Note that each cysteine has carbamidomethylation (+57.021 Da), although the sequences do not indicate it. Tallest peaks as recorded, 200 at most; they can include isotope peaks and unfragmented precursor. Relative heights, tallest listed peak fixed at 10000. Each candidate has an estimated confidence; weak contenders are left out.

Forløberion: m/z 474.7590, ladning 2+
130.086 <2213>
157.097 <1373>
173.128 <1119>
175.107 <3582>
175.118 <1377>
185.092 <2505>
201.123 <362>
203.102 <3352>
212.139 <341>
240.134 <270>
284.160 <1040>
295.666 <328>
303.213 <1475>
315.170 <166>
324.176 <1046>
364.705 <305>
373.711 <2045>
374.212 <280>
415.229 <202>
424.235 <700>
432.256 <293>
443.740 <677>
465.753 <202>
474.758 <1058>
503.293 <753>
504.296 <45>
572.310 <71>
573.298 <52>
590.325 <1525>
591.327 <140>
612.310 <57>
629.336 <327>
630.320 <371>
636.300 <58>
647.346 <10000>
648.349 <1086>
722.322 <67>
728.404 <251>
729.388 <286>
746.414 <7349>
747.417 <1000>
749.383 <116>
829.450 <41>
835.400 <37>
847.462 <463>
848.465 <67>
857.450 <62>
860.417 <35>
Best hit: TTVGSAEKR [near certain, 99%]
Molecular formula: C38H69N13O15
Mass error: -0.2 ppm
Explained intensity: 92%
Cleavages seen: 8 of 8
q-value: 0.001
Organism: Homo sapiens
Peptide ends: one end was not made by the enzyme
Fragment assignments:
y(6): 647.35
y(7): 746.41
a(2): 175.11
b(2): 203.10
b(2)-H2O: 185.09
y(7)^2: 373.71
y(5): 590.33
y(2): 303.21
y(1): 175.12
internal VG: 157.10
internal TV-CO: 173.13
y(6)+i: 648.35
p^2: 474.76
y(6)^2: 324.18
b(3)-H2O: 284.16
y(7)+i: 747.42
y(4): 503.29
y(8)^2: 424.24
y(8): 847.46
y(6)-NH3: 630.32
internal TV: 201.12
y(5)^2: 295.67
y(6)-H2O: 629.34
y(7)-H2O^2: 364.71
y(3): 432.26
y(7)-NH3: 729.39
y(7)^2+i: 374.21
y(7)-H2O: 728.40
p-H2O^2: 465.75
y(3)-NH3: 415.23
y(6)-H2O^2: 315.17
y(5)+i: 591.33
y(5)-H2O: 572.31
y(8)+i: 848.47
y(5)-NH3: 573.30
y(4)+i: 504.30
y(8)-H2O: 829.45

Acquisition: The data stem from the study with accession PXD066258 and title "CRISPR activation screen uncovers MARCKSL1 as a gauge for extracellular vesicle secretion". Sample origin: Homo sapiens. TurboID streptavidin pull-down gel bands; reduction, alkylation, in-gel trypsin digestion. The proteins were cleaved with trypsin. The experiment used HCD for fragmentation.